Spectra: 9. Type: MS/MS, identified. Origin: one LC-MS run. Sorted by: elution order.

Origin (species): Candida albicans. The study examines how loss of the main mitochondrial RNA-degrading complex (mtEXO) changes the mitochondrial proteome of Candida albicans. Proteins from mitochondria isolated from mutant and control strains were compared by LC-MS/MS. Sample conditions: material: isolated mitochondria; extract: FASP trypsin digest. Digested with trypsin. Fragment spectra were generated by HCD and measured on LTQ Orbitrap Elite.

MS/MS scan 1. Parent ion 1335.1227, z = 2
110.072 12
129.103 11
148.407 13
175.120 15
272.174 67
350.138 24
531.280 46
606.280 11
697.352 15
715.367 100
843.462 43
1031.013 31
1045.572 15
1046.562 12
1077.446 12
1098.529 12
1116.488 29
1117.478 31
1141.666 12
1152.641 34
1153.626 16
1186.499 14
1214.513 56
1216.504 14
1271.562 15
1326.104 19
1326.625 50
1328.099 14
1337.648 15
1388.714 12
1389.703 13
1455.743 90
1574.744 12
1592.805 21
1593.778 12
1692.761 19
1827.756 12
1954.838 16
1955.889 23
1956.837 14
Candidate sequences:
- YGEVC(cam)PANWHPGDETIKPSPEASK [strong]
Elemental formula: C117H173N31O39S | Calculated mass: 2668.2228 Da | Precursor error: +3.0 ppm | Explained intensity: 52% | Bond coverage: 7 of 23 | Source protein: Peroxiredoxin TSA1-B (TSA1B, P0CU34) | Residues: 165-188 | Measured neutral mass: 2668.231 Da
Ions assigned: imm. H at 110.072, y1-18 at 129.103, b3 at 350.138, y5 at 531.280, internal PANWH at 606.280, y7-18 at 697.352, y7 at 715.367, y8 at 843.462, y19^2+ at 1031.013, b9 at 1077.446, b10 at 1214.513, parent-17^2+ at 1326.625, y14 at 1455.743, y15 at 1592.805

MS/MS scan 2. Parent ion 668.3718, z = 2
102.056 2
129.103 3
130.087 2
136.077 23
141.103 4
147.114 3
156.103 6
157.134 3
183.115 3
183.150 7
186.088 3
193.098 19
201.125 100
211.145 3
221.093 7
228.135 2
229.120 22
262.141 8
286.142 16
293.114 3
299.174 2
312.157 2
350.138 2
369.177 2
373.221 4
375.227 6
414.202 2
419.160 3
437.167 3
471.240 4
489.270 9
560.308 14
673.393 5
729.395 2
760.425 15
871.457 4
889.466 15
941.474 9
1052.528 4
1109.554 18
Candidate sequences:
- AIPLPDLQDPTR [strong]
Elemental formula: C59H98N16O19 | Calculated mass: 1334.7194 Da | Precursor error: +7.2 ppm | Explained intensity: 7% | Bond coverage: 3 of 11 | Source protein: Ammonium permease (FRP3, A0A1D8PHP8) | Residues: 271-282 | Measured neutral mass: 1334.729 Da
Ions assigned: a2 at 157.134, y3 at 373.221, y7-17^2+ at 414.202, y8^2+ at 471.240, y6 at 729.395, y8 at 941.474
Likely interfering peptide: DIGYESIANLDK (2+, m/z 669.34): y1 at 147.114, b2 at 229.120, y2 at 262.141, b3 at 286.142, y3 at 375.227, y4 at 489.270, y5 at 560.308, y7 at 760.425, y8 at 889.466, y9 at 1052.528, y10 at 1109.554

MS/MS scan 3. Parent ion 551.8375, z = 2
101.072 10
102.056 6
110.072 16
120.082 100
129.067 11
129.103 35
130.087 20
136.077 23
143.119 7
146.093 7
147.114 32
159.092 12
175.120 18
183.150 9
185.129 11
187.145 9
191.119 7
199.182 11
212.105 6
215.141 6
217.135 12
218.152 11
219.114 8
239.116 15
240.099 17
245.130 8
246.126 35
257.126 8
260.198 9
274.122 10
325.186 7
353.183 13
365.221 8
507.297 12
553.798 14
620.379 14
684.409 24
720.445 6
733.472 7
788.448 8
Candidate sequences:
- QQLIIAAFAK [very strong]
Elemental formula: C52H87N13O13 | Calculated mass: 1101.6546 Da | Precursor error: +5.3 ppm | Explained intensity: 55% | Bond coverage: 7 of 9 | Source protein: T-complex protein 1 subunit eta (CCT7, Q59YH4) | Residues: 439-448 | Measured neutral mass: 1101.660 Da
Ions assigned: a1 at 101.072, imm. F at 120.082, y1-18 at 129.103, y1-17 at 130.087, y1 at 147.114, internal IA at 185.129, internal AF-28 at 191.119, y2 at 218.152, internal AF at 219.114, b2-18 at 239.116, b2-17 at 240.099, b2 at 257.126, b3-17 at 353.183, y3 at 365.221, y5 at 507.297, y6 at 620.379, b7-18 at 720.445, y7 at 733.472

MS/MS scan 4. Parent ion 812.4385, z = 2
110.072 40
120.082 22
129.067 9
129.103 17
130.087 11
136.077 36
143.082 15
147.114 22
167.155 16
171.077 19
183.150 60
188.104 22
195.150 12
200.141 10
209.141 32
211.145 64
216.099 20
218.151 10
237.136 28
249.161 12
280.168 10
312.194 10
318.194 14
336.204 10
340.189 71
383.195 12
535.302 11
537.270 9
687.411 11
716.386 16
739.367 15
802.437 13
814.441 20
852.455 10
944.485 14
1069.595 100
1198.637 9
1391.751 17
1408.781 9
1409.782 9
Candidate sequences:
- NTPLEPGLDLNEIAK [very strong]
Elemental formula: C71H118N18O25 | Calculated mass: 1622.8516 Da | Precursor error: +6.7 ppm | Explained intensity: 45% | Bond coverage: 7 of 14 | Source protein: AAA family ATPase (CDC48, Q59WG3) | Residues: 674-688 | Measured neutral mass: 1622.862 Da
Ions assigned: y1-18 at 129.103, y1-17 at 130.087, y1 at 147.114, a2 at 188.104, y2-18 at 200.141, b2 at 216.099, y2 at 218.151, internal TPL at 312.194, internal PLE at 340.189, internal PGLD at 383.195, y10^2+ at 535.302, b5-18 at 537.270, y6 at 687.411, y7 at 802.437, y10 at 1069.595, y11 at 1198.637, y13-17 at 1391.751, y13 at 1408.781, y13 M+1 at 1409.782

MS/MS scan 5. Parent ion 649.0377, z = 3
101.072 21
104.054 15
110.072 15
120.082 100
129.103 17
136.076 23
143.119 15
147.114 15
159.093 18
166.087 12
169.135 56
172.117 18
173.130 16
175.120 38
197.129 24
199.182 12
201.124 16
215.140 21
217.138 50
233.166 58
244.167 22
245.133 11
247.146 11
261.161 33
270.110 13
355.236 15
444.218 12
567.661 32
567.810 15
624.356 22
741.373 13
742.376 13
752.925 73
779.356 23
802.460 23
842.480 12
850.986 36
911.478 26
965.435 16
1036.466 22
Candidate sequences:
- MLPVGSIIHNIGLRPGDR [strong]
Elemental formula: C85H145N27O23S | Calculated mass: 1944.0727 Da | Precursor error: +9.5 ppm | Explained intensity: 37% | Bond coverage: 7 of 17 | Source protein: Large ribosomal subunit protein uL2m (CAALFM_C300450CA, Q5A7P6) | Residues: 220-237 | Measured neutral mass: 1944.091 Da
Ions assigned: imm. M at 104.054, imm. H at 110.072, y1 at 175.120, a2 at 217.138, b2 at 245.133, internal PGD at 270.110, y4 at 444.218, y16^3+ at 567.661, y10^2+ at 567.810, y11^2+ at 624.356, y14^2+ at 752.925, y15^2+ at 802.460, y16-17^2+ at 842.480, y16^2+ at 850.986

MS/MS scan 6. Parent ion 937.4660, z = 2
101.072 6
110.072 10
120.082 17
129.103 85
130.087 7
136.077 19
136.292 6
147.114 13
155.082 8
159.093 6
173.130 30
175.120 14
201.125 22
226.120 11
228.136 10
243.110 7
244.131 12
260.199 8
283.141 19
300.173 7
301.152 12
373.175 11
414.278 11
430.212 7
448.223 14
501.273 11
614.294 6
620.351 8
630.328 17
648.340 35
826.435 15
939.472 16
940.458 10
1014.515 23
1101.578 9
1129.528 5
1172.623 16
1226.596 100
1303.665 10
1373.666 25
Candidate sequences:
- SIGDKFPDSTPYIFMR [very strong]
Elemental formula: C86H128N20O25S | Calculated mass: 1872.9080 Da | Precursor error: +5.0 ppm | Explained intensity: 56% | Bond coverage: 7 of 15 | Source protein: Dolichyl-phosphate-mannose--protein mannosyltransferase 1 (PMT1, O74189) | Residues: 139-154 | Measured neutral mass: 1872.917 Da
Ions assigned: imm. F at 120.082, imm. Y at 136.077, a2 at 173.130, y1 at 175.120, b2 at 201.125, internal DK at 244.131, internal GDK at 301.152, b4 at 373.175, internal GDKF at 448.223, b5 at 501.273, b6-18 at 630.328, b6 at 648.340, y6 at 826.435, y8 at 1014.515, y10 at 1226.596, y11 at 1373.666

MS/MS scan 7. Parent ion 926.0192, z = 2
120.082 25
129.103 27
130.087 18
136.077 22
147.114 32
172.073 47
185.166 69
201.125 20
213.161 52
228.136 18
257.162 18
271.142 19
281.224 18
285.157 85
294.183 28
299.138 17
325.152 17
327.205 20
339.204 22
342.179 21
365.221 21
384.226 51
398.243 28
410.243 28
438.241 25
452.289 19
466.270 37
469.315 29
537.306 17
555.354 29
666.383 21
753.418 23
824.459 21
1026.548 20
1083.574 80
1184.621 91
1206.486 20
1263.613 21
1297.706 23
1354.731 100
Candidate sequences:
- LVNGLGLTGTTASSLTAFK [very strong]
Elemental formula: C82H139N21O27 | Calculated mass: 1850.0149 Da | Precursor error: +4.8 ppm | Explained intensity: 76% | Bond coverage: 15 of 18 | Source protein: ATP synthase subunit d, mitochondrial (ATP7, Q59PV8) | Residues: 17-35 | Measured neutral mass: 1850.024 Da
Ions assigned: imm. F at 120.082, y1-18 at 129.103, y1-17 at 130.087, y1 at 147.114, internal NG at 172.073, a2 at 185.166, internal SL at 201.125, b2 at 213.161, internal GLG at 228.136, internal VNG at 271.142, internal NGL at 285.157, y2 at 294.183, b3 at 327.205, internal NGLG at 342.179, y3 at 365.221, b4 at 384.226, y4 at 466.270, b6-17 at 537.306, y6 at 666.383, y7 at 753.418, y8 at 824.459, y10 at 1026.548, y11 at 1083.574, y12 at 1184.621, y13 at 1297.706, y14 at 1354.731

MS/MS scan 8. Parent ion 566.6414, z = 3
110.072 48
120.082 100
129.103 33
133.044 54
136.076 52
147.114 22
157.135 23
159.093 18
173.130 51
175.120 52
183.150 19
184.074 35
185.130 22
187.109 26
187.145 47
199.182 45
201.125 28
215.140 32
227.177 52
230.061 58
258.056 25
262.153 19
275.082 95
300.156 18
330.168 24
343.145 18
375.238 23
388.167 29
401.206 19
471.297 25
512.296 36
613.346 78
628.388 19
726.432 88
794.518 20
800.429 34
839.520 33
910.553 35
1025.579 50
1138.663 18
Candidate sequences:
- C(cam)NLATLDAILTHLSR [very strong]
Elemental formula: C72H124N22O23S | Calculated mass: 1696.8930 Da | Precursor error: +5.5 ppm | Explained intensity: 69% | Bond coverage: 12 of 14 | Measured neutral mass: 1696.902 Da
Ions assigned: imm. H at 110.072, a1 at 133.044, internal LA-28 at 157.135, internal LS-28 at 173.130, y1 at 175.120, internal LA at 185.130, internal TL-28 at 187.145, internal IL-28 at 199.182, internal LS at 201.125, internal TL at 215.140, internal IL at 227.177, b2-17 at 258.056, y2 at 262.153, b2 at 275.082, internal LDA at 300.156, internal TLD at 330.168, y3 at 375.238, b3 at 388.167, internal ATLD at 401.206, y4 at 512.296, y5 at 613.346, y6 at 726.432, y7 at 839.520, y8 at 910.553, y9 at 1025.579, y10 at 1138.663

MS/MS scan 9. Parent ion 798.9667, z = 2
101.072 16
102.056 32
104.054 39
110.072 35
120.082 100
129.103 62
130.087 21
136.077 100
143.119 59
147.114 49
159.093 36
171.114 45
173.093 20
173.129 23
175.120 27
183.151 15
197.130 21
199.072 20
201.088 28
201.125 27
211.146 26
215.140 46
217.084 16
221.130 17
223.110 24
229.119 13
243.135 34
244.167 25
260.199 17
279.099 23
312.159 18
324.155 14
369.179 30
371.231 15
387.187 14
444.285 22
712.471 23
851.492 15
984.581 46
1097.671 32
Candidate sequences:
- GIESLIGNTPLIEIK [very strong]
Elemental formula: C72H125N17O23 | Calculated mass: 1595.9134 Da | Precursor error: +3.4 ppm | Explained intensity: 36% | Bond coverage: 7 of 14 | Source protein: Cysteine synthase (CAALFM_C602960WA, A0A1D8PQ13) | Residues: 51-65 | Measured neutral mass: 1595.919 Da
Ions assigned: imm. E at 102.056, y1-18 at 129.103, y1-17 at 130.087, a2 at 143.119, y1 at 147.114, b2 at 171.114, y2 at 260.199, b4-18 at 369.179, y3-18 at 371.231, b4 at 387.187, y6 at 712.471, y9 at 984.581, y10 at 1097.671